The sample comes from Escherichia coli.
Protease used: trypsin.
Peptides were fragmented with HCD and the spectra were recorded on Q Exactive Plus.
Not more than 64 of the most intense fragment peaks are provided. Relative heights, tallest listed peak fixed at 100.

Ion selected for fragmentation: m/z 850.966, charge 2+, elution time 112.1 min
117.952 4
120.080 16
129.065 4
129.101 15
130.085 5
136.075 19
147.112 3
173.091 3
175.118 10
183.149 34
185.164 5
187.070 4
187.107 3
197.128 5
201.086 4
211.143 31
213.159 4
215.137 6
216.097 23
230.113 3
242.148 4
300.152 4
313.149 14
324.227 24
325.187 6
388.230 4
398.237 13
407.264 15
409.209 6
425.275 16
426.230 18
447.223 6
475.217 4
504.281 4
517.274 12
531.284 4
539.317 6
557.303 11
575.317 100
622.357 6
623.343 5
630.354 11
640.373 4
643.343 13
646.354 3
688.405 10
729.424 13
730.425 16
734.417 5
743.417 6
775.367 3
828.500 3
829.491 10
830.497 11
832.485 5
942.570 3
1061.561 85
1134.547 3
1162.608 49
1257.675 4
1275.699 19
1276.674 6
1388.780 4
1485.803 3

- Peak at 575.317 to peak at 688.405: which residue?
  A gap of 113.088 fits leucine or isoleucine (L/I), residue mass 113.084.

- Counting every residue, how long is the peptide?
  Its length is 15 residues.

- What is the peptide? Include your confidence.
  TNPLLTPFELPPFSK
Match probability: 99%

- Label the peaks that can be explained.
  147.112 [y1], 575.317 [y5], 688.405 [y6], 1061.561 [y9], 531.284 [y9^2], 1162.608 [y10], 1275.699 [y11], 1388.780 [y12], 743.417 [y13^2], 216.097 [b2], 313.149 [b3], 426.230 [b4], 539.317 [b5], 129.101 [y1-18], 130.085 [y1-17], 557.303 [y5-18], 1257.675 [y11-18], 734.417 [y13-18^2], 409.209 [b4-17], 622.357 [b6-18], 398.237 [a4], 183.149 [int PL-28], 197.128 [int LT-18], 211.143 [int PL], 215.137 [int LT], 324.227 [int PLL], 325.187 [int NPL], 425.275 [int PLLT], 475.217 [int TPFE], 120.080 [immonium F]

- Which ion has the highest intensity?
  At m/z 575.317 the ion is y5, which denotes the last 5 residues (PPFSK), charge 1+.

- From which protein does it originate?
  Oligopeptidase A (prlC, P27298), residues 2 to 16.

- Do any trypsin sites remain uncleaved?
  No missed cleavages.